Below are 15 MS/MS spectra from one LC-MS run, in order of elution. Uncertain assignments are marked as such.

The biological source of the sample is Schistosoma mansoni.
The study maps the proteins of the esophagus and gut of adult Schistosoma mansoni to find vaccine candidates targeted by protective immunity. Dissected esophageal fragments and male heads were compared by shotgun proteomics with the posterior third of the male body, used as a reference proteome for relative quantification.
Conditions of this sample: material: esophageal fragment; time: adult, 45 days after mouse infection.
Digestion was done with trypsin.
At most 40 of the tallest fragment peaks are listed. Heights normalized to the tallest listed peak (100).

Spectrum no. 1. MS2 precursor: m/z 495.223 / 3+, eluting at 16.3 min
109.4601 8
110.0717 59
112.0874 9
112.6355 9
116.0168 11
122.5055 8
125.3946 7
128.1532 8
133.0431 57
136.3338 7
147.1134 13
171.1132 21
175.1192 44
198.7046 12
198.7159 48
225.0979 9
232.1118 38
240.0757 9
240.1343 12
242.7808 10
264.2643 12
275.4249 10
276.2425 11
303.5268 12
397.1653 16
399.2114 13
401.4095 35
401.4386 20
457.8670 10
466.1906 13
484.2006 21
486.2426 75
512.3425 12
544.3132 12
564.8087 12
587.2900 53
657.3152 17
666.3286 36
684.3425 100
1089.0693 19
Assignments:
m/z 110.0717: immonium H
m/z 112.0874: immonium R-NH3
m/z 133.0431: a1
m/z 175.1192: y1
m/z 225.0979: internal HS
m/z 232.1118: a2
m/z 397.1653: b3
m/z 399.2114: y3
m/z 466.1906: b4-H2O
m/z 484.2006: b4
m/z 486.2426: y4
m/z 587.2900: y5
m/z 666.3286: y6-H2O
m/z 684.3425: y6
Putative peptide: C(cam)VHSVGC(cam)PTSSHR
Match confidence: very high, 99%
Explained intensity: 60%

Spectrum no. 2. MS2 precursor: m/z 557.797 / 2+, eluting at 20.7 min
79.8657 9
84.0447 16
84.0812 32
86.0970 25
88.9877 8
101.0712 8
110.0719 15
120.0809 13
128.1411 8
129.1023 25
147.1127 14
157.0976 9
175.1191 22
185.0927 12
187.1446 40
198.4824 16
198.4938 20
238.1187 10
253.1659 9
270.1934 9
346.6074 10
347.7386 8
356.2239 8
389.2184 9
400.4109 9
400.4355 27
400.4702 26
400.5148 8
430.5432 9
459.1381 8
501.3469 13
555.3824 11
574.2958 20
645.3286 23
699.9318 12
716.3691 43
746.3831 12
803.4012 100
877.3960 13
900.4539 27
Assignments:
m/z 84.0447: immonium Q-NH3
m/z 84.0812: immonium K-NH3
m/z 86.0970: immonium L/I
m/z 101.0712: immonium Q
m/z 129.1023: y1-H2O
m/z 147.1127: y1
m/z 157.0976: internal PS-CO
m/z 185.0927: internal PS
m/z 187.1446: a2
m/z 574.2958: y6
m/z 645.3286: y7
m/z 716.3691: y8
m/z 803.4012: y9
m/z 900.4539: y10
Putative peptide: TLPSAAGGQNAK
Match confidence: very high, 99%
Explained intensity: 55%

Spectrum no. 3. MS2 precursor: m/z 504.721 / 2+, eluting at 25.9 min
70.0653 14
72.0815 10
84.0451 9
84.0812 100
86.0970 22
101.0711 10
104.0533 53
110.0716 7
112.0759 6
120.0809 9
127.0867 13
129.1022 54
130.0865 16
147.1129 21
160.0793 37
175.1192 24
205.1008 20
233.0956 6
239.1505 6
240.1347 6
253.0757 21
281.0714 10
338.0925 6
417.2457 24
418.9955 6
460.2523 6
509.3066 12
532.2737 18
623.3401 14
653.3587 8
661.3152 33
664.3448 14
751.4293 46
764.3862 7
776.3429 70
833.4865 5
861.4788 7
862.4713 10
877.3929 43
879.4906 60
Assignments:
m/z 84.0451: immonium E-H2O
m/z 86.0970: immonium L/I
m/z 104.0533: immonium M
m/z 175.1192: y1
m/z 205.1008: a2
m/z 233.0956: b2
m/z 417.2457: y3
m/z 532.2737: y4
m/z 661.3152: y5
m/z 776.3429: y6
m/z 877.3929: y7
Putative peptide: MTDEDLER
Match confidence: very high, 99%
Explained intensity: 37%

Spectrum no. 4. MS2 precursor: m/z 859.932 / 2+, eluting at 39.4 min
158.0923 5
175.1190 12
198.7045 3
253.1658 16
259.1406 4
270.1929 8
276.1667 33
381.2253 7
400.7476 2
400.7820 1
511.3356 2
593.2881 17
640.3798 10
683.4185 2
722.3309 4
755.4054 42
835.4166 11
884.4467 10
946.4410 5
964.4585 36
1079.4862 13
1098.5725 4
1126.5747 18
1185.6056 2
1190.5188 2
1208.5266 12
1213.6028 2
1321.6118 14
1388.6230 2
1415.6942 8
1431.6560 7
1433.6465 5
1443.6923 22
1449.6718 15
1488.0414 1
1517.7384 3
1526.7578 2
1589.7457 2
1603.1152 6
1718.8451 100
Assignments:
m/z 158.0923: y1-NH3
m/z 175.1190: y1
m/z 253.1658: b2-NH3
m/z 259.1406: y2-NH3
m/z 270.1929: b2
m/z 276.1667: y2
m/z 381.2253: b3-NH3
m/z 511.3356: b4
m/z 593.2881: y5
m/z 640.3798: b5
m/z 722.3309: y6
m/z 755.4054: b6
m/z 835.4166: y7
m/z 884.4467: b7
m/z 946.4410: y8-H2O
m/z 964.4585: y8
m/z 1079.4862: y9
m/z 1098.5725: a9
m/z 1126.5747: b9
m/z 1185.6056: a10
m/z 1190.5188: y10-H2O
m/z 1208.5266: y10
m/z 1213.6028: b10
m/z 1321.6118: y11
m/z 1415.6942: a12
m/z 1431.6560: y12-H2O
m/z 1443.6923: b12
m/z 1449.6718: y12
m/z 1718.8451: p
Putative peptide: IRQLEDELESTETR
Match confidence: very high, 99%
Explained intensity: 94%

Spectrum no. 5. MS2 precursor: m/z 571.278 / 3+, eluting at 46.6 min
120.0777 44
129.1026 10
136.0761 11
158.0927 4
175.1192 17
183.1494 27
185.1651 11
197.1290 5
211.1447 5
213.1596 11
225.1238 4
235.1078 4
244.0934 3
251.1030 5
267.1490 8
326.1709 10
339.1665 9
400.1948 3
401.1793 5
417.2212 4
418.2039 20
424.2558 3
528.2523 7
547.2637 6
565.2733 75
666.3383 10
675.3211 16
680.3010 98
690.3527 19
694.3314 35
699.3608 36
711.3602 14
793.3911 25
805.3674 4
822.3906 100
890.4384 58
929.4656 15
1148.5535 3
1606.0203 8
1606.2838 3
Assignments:
m/z 158.0927: y1-NH3
m/z 175.1192: y1
m/z 183.1494: internal PI-CO
m/z 211.1447: internal PI
m/z 244.0934: internal NE
m/z 267.1490: a2
m/z 326.1709: internal PID
m/z 400.1948: y4-H2O
m/z 401.1793: y4-NH3
m/z 418.2039: y4
m/z 528.2523: internal RNEQ
m/z 547.2637: y5-H2O
m/z 565.2733: y5
m/z 666.3383: a5
m/z 680.3010: y6
m/z 694.3314: b5
m/z 793.3911: y7
m/z 805.3674: b6-NH3
m/z 822.3906: b6
m/z 890.4384: y8
Putative peptide: FFRNEQPIDFGGER
Match confidence: very high, 99%
Explained intensity: 69%

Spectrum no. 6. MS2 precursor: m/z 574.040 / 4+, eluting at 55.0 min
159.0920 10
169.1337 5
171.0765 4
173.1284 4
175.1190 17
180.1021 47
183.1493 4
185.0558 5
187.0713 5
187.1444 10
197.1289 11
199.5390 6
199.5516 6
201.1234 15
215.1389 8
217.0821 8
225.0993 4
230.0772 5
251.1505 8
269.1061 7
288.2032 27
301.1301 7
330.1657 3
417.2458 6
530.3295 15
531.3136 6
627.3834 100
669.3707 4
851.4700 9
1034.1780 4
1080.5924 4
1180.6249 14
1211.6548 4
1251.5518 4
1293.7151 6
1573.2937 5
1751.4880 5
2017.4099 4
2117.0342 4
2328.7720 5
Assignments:
m/z 173.1284: internal IS-CO
m/z 175.1190: y1
m/z 187.0713: internal GE
m/z 187.1444: internal IT-CO
m/z 197.1289: internal IT-H2O
m/z 201.1234: internal IS
m/z 215.1389: internal IT
m/z 217.0821: internal TD
m/z 225.0993: internal SH
m/z 251.1505: internal HI
m/z 288.2032: y2
m/z 330.1657: internal ITD
m/z 417.2458: y3
m/z 530.3295: y4
m/z 627.3834: y5
m/z 851.4700: y7
m/z 1180.6249: y10
m/z 1293.7151: y11
Putative peptide: IMGEGEVM(ox)HITDISHPLELR
Match confidence: low, 55%
Other contenders: IM(ox)GEGEVMHITDISHPLELR (very low, 35%)
The site of the modification is ambiguous.

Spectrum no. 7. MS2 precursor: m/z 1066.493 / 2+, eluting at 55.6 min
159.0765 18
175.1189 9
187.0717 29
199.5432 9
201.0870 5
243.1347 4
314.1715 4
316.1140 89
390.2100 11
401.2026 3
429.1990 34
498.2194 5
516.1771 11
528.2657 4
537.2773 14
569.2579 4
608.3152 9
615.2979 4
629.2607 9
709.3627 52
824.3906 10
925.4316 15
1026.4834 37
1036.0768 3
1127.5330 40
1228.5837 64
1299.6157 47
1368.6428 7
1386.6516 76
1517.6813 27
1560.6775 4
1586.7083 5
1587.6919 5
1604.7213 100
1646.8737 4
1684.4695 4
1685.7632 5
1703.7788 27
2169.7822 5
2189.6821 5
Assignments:
m/z 159.0765: a2
m/z 175.1189: y1
m/z 187.0717: b2
m/z 201.0870: internal AE
m/z 243.1347: internal EI
m/z 314.1715: internal AEI
m/z 316.1140: b3
m/z 390.2100: y4
m/z 401.2026: a4
m/z 429.1990: b4
m/z 528.2657: b5
m/z 537.2773: y5
m/z 608.3152: y6
m/z 615.2979: b6
m/z 709.3627: y7
m/z 824.3906: y8
m/z 925.4316: y9
m/z 1026.4834: y10
m/z 1127.5330: y11
m/z 1228.5837: y12
m/z 1299.6157: y13
m/z 1368.6428: y14-H2O
m/z 1386.6516: y14
m/z 1517.6813: y15
m/z 1586.7083: y16-H2O
m/z 1587.6919: y16-NH3
m/z 1604.7213: y16
m/z 1703.7788: y17
Putative peptide: DAEIVSMSATTTTDTAFGSAR
Match confidence: very high, 99%
Explained intensity: 92%

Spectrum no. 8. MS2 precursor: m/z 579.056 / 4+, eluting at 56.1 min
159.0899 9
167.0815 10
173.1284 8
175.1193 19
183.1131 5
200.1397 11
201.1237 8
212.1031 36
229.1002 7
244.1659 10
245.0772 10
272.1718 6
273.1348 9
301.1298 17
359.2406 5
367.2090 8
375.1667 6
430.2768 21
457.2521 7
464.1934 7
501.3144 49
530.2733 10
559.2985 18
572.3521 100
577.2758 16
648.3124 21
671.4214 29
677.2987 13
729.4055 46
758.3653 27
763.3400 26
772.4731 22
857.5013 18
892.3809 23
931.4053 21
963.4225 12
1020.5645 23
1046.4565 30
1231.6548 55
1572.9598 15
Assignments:
m/z 159.0899: immonium W
m/z 175.1193: y1
m/z 272.1718: y2
m/z 375.1667: internal PNY
m/z 530.2733: b5
m/z 559.2985: y4
m/z 729.4055: y6
m/z 758.3653: b7
m/z 857.5013: y7
m/z 1020.5645: y8
m/z 1231.6548: y10
Putative peptide: GKWSAPMIPNPNYKGIWTPR
Match confidence: high, 90%
Explained intensity: 30%
Another precursor seems to contribute: HYYLADEATVAAAIAR (3+), giving b2 301.1298, y3 359.2406, y4 430.2768, b3 464.1934, y5 501.3144, y6 572.3521, b4 577.2758, b5 648.3124, y7 671.4214, b6 763.3400, y8 772.4731, b7 892.3809, b8 963.4225

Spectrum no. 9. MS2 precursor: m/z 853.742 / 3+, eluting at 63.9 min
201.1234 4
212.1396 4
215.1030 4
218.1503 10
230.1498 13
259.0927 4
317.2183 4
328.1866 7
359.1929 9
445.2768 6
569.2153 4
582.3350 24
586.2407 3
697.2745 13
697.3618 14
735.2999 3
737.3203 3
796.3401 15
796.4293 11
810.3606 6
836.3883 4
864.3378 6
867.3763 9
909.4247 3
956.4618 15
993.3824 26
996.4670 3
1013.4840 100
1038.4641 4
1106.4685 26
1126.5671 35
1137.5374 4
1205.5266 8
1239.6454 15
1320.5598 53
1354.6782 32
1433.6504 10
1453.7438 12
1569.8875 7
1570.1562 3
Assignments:
m/z 201.1234: y2-NH3
m/z 212.1396: b2-H2O
m/z 215.1030: b4-NH3²⁺
m/z 218.1503: y2
m/z 230.1498: b2
m/z 259.0927: internal EE
m/z 317.2183: y3
m/z 328.1866: internal LVD
m/z 359.1929: b3
m/z 445.2768: y4
m/z 582.3350: y5
m/z 697.3618: y6
m/z 735.2999: b6
m/z 796.4293: y7
m/z 864.3378: b7
m/z 956.4618: y8
m/z 993.3824: b8
m/z 1013.4840: y9
m/z 1106.4685: b9
m/z 1126.5671: y10
m/z 1205.5266: b10
m/z 1239.6454: y11
m/z 1320.5598: b11
m/z 1354.6782: y12
m/z 1433.6504: b12
m/z 1453.7438: y13
Putative peptide: TKESC(cam)EEELVDLLGC(cam)VDHQVAK
Match confidence: very high, 99%
Explained intensity: 85%

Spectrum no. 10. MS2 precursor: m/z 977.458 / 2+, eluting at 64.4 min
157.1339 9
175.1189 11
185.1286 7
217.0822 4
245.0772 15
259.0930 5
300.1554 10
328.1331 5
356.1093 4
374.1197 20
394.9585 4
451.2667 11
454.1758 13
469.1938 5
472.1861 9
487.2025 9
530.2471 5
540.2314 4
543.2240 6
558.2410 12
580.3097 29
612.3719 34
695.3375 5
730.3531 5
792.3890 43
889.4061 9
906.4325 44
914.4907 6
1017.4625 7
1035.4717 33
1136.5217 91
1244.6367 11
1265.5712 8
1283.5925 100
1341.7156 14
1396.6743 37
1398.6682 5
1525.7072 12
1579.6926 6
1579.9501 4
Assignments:
m/z 157.1339: a2
m/z 175.1189: y1
m/z 185.1286: b2
m/z 217.0822: internal DE-CO
m/z 245.0772: internal DE
m/z 259.0930: internal EE
m/z 300.1554: b3
m/z 356.1093: internal DEE-H2O
m/z 374.1197: internal DEE
m/z 451.2667: y3
m/z 487.2025: internal LDEE
m/z 530.2471: a5
m/z 540.2314: b5-H2O
m/z 558.2410: b5
m/z 580.3097: y4
m/z 695.3375: y5
m/z 792.3890: y6
m/z 889.4061: y7-NH3
m/z 906.4325: y7
m/z 1017.4625: y8-H2O
m/z 1035.4717: y8
m/z 1136.5217: y9
m/z 1265.5712: y10-H2O
m/z 1283.5925: y10
m/z 1396.6743: y11
m/z 1525.7072: y12
Putative peptide: ALDEELFTENPDEYIR
Match confidence: very high, 99%
Explained intensity: 81%

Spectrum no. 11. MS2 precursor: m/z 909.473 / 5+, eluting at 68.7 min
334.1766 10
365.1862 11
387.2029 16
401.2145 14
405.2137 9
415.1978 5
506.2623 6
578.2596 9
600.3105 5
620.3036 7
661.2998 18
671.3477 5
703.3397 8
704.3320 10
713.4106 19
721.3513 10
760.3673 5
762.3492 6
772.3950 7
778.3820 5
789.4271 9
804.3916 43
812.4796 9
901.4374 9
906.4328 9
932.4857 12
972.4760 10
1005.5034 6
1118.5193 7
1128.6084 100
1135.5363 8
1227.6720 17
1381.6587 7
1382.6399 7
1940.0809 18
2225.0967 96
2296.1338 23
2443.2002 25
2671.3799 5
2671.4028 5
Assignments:
m/z 334.1766: b3
m/z 365.1862: y3
m/z 415.1978: internal PGPY
m/z 506.2623: b5
m/z 578.2596: internal PGPYY
m/z 620.3036: b6
m/z 703.3397: b7-H2O
m/z 704.3320: b7-NH3
m/z 713.4106: internal PRSPFK
m/z 721.3513: b7
m/z 804.3916: y7
m/z 932.4857: y8
m/z 972.4760: b10
m/z 1118.5193: b11-NH3
m/z 1128.6084: y10
m/z 1135.5363: b11
m/z 1227.6720: y11
m/z 1382.6399: b13-NH3
m/z 1940.0809: y17
m/z 2671.4028: y23
Putative peptide: VAYTANTPGPYYTVQVFFNNQEVPRSPFKVPVKPNIDMSK
Match confidence: high, 90%
Explained intensity: 53%

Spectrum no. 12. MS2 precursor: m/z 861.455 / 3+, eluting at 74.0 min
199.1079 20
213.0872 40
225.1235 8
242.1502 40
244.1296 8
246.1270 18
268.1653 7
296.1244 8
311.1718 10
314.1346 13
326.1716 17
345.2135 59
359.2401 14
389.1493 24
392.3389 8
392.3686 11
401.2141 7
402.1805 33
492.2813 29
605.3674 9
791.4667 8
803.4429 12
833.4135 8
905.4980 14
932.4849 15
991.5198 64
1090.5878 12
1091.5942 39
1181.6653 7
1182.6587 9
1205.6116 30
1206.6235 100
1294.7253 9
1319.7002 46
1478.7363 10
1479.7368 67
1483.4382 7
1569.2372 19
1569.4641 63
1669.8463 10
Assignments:
m/z 244.1296: b3
m/z 345.2135: y3
m/z 492.2813: y4
m/z 605.3674: y5
m/z 791.4667: y7
m/z 1181.6653: y10
m/z 1182.6587: y10 isotope
Putative peptide: AATPDLPAAVDHELYQVSVIFPTK
Match confidence: high, 90%
Explained intensity: 14%

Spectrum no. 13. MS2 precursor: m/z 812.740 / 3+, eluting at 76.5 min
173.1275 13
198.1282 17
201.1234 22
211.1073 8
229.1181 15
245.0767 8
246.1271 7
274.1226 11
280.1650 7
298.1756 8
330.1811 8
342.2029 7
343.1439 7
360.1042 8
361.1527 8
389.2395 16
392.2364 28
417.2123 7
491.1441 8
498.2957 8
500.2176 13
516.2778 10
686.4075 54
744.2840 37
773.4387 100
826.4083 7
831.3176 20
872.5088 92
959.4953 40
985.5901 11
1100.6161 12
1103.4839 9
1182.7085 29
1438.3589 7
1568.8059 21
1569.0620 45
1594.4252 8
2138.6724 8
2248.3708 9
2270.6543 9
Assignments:
m/z 280.1650: internal ISP-H2O
m/z 298.1756: internal ISP
m/z 330.1811: b3-H2O
m/z 343.1439: internal SIC(cam)-H2O
m/z 360.1042: internal DED
m/z 361.1527: internal SIC(cam)
m/z 389.2395: y3
m/z 491.1441: internal MDED
m/z 500.2176: internal PGVMD
m/z 686.4075: y6
m/z 773.4387: y7
m/z 872.5088: y8
m/z 985.5901: y9
m/z 1100.6161: y10
Putative peptide: FSIC(cam)ISPGVMDEDIVSPSLLEK
Match confidence: high, 90%
Explained intensity: 46%

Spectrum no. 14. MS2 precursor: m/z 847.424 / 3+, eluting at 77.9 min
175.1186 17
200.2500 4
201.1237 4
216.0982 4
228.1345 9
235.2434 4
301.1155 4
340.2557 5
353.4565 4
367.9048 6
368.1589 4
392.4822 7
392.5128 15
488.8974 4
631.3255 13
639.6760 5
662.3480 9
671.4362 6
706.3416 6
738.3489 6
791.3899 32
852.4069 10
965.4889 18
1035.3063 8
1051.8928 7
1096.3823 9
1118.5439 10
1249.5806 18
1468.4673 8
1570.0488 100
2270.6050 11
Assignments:
m/z 175.1186: y1
m/z 228.1345: b2
m/z 662.3480: y6
m/z 791.3899: y7
m/z 852.4069: b7
m/z 965.4889: b8
m/z 1118.5439: y10
m/z 1249.5806: y11
Putative peptide: NILHEMNIINVMNNVESTALDR
Match confidence: high, 90%
Explained intensity: 34%

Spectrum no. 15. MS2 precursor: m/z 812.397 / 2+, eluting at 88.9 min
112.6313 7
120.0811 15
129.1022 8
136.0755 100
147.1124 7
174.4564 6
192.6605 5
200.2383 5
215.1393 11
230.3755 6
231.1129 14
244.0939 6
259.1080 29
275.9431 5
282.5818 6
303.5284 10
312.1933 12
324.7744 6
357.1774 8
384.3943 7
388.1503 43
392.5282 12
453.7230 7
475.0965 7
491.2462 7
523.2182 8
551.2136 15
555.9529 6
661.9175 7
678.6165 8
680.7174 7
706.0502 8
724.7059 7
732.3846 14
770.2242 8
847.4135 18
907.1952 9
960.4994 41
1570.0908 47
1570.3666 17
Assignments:
m/z 120.0811: immonium F
m/z 129.1022: y1-H2O
m/z 136.0755: immonium Y
m/z 147.1124: y1
m/z 231.1129: a2
m/z 244.0939: internal DQ
m/z 259.1080: b2
m/z 357.1774: internal LDQ
m/z 388.1503: b3
m/z 491.2462: y4
m/z 523.2182: a4
m/z 551.2136: b4
m/z 732.3846: y6
m/z 847.4135: y7
m/z 960.4994: y8
Putative peptide: (pyro)-QFEYILDQLNETK
Match confidence: very high, 99%
Explained intensity: 59%